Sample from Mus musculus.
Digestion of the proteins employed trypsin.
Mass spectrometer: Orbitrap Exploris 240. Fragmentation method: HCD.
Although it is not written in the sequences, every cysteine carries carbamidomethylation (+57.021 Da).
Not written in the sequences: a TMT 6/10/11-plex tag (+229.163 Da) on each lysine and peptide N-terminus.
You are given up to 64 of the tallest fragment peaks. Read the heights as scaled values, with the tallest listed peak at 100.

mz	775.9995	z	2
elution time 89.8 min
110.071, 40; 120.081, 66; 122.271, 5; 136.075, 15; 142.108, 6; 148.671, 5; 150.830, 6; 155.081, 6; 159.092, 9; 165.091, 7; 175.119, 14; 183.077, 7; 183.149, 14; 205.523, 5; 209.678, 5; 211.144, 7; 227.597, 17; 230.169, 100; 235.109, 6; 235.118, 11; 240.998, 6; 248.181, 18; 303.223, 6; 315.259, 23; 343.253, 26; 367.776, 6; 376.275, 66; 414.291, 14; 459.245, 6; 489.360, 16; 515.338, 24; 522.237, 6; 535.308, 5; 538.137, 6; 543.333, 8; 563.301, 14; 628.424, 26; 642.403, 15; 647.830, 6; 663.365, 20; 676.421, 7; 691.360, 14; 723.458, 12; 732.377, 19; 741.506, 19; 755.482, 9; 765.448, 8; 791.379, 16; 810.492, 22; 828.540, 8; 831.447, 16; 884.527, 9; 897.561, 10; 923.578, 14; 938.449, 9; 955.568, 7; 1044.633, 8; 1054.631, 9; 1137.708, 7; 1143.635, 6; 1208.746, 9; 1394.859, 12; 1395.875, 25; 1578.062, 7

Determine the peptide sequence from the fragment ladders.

The 2+ precursor at m/z 775.9995 corresponds to a neutral mass of 1549.984 Da.

y ladder, starting at 19.018 for water plus a proton, read from the C-terminus:
y1 376.275: +357.257 = K(+229.16)
y2 489.360: +113.085 = L/I
y4 723.458: +234.098 = a gap, perhaps A + Y, or F + S, or H + P
y5 810.492: +87.034 = S
y6 923.578: +113.086 = L/I
y8 1137.708: +214.130 = a gap, perhaps L/I + T
y9 1208.746: +71.038 = A
Whole peptide (MH+) minus the last y ion: 342.25 = L/I with the terminal +229.16

b ladder as read from the N-terminus, with a proton (1.007) as the base:
b1 343.253: +342.246 = L/I with the terminal +229.16
b2 414.291: +71.038 = A
b3 515.338: +101.047 = T
b4 628.424: +113.086 = L/I
b5 741.506: +113.082 = L/I
b6 828.540: +87.034 = S

Combined: LATLLS[gap 234.098]LK. These steps give only the mass of each gap. Leu and Ile weigh the same, so both are written L.

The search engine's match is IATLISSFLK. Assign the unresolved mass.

234.098 = SF (calculated 234.100)
Calculated mass 1549.985 Da; observed 1549.984 Da.

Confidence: very strong
Peak identities:
- 376.275: y1
- 489.360: y2
- 723.458: y4
- 810.492: y5
- 923.578: y6
- 1137.708: y8
- 1208.746: y9
- 343.253: b1
- 414.291: b2
- 515.338: b3
- 628.424: b4
- 741.506: b5
- 828.540: b6
- 897.561: b7-H2O
- 1044.633: b8-H2O
- 315.259: a1
- 120.081: immonium F
- 230.169: intact tag
Apparently also in the isolation window: LAEVLEAVMPHLDQTPSPLVSSVFHR/4 at m/z 776.17, with y1 175.119, y3 459.245, b3 543.333, b4 642.403, y6 732.377, b5 755.482, y7 831.447, b6 884.527, b7 955.568, b8 1054.631